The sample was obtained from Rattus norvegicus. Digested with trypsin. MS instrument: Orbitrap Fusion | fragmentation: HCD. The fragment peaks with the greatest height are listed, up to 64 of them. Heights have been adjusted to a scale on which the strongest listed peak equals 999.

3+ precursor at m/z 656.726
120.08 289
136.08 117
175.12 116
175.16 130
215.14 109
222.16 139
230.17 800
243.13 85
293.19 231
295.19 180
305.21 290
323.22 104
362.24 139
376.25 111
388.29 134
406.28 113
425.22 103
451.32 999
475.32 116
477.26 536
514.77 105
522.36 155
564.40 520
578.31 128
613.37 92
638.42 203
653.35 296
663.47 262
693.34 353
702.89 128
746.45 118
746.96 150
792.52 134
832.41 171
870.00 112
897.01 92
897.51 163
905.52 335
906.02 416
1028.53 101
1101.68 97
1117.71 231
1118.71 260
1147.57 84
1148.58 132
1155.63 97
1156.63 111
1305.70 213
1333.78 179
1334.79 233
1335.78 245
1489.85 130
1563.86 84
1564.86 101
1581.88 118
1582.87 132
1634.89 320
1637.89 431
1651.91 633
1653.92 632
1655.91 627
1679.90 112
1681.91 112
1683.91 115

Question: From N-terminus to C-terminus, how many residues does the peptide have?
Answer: 12 amino acid residues.

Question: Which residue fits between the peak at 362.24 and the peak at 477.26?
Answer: It works out to 115.02, which fits aspartate (D) (residue mass 115.03).

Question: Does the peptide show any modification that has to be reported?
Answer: Yes. Modification(s): a TMTpro tag on the N-terminus and a TMTpro tag on K12.

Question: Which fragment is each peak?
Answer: 451.32 -> y1 +K[+304.2071], 564.40 -> y2 +L, 663.47 -> y3 +V, 792.52 -> y4 +E, 638.42 -> y8^2, 746.45 -> y10^2 +TD, 362.24 -> b1 +[+304.2071]-G, 477.26 -> b2 +D, 578.31 -> b3 +T, 693.34 -> b4 +D, 425.22 -> b5^2 +R, 1305.70 -> b9, 653.35 -> b9^2, 702.89 -> b10^2 +V, 832.41 -> b5-NH3, 305.21 -> whole tag, 746.96 -> y10^2 isotope

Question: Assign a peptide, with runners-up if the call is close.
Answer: [+304.2071]-GDTDRLTLEVLK[+304.2071] - 0.99

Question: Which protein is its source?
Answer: Arpin (Arpin, A0A8I5ZPJ3), residues 111 to 122.

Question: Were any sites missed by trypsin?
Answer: Yes; the enzyme missed 1, after R5.